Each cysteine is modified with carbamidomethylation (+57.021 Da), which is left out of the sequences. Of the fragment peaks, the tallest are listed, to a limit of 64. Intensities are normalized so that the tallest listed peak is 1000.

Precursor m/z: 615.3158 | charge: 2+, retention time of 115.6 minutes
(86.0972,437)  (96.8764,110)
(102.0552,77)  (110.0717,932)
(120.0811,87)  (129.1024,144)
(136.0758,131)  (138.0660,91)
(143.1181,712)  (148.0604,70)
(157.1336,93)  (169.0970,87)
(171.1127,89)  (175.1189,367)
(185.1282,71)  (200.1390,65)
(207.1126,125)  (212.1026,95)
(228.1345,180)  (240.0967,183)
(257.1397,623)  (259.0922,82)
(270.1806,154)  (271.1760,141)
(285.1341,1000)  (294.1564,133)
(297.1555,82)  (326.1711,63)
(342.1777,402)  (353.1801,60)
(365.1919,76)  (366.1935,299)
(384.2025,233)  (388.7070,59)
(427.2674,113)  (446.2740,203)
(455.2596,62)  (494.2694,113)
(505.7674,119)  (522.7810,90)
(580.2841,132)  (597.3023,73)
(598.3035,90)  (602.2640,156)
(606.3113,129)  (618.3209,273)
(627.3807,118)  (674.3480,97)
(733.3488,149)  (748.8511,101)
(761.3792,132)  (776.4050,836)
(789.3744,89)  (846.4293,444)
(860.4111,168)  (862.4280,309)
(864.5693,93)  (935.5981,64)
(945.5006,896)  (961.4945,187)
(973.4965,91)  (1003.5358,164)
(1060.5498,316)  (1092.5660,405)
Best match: HFVLDGDASLR (secure)
Chemical formula: C54H84N16O17 | Theoretical neutral mass: 1228.6200 Da | Error: -2.4 ppm | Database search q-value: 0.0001
What each peak is:
m/z 175.12: y1+
m/z 446.27: y4+
m/z 618.32: y6+
m/z 733.35: y7+
m/z 846.43: y8+
m/z 945.50: y9+
m/z 1092.57: y10+
m/z 285.13: b2+
m/z 384.20: b3+
m/z 271.18: y2-NH3+
m/z 366.19: b3-H2O+
m/z 257.14: a2+
m/z 606.31: parent-H2O++
m/z 86.10: imm L/I
m/z 110.07: imm H
m/z 120.08: imm F
Probably co-isolated: LGVVTSELEQR (2+, m/z 615.84): b2+ 171.11, b3+ 270.18, y5+ 674.35, y6+ 761.38, y7+ 862.43, y8+ 961.49

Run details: Sample conditions: organism: Synechococcus; treatment: cyanophage infection. Proteolytic enzyme: trypsin. Fragmentation by HCD; spectra measured on Q Exactive.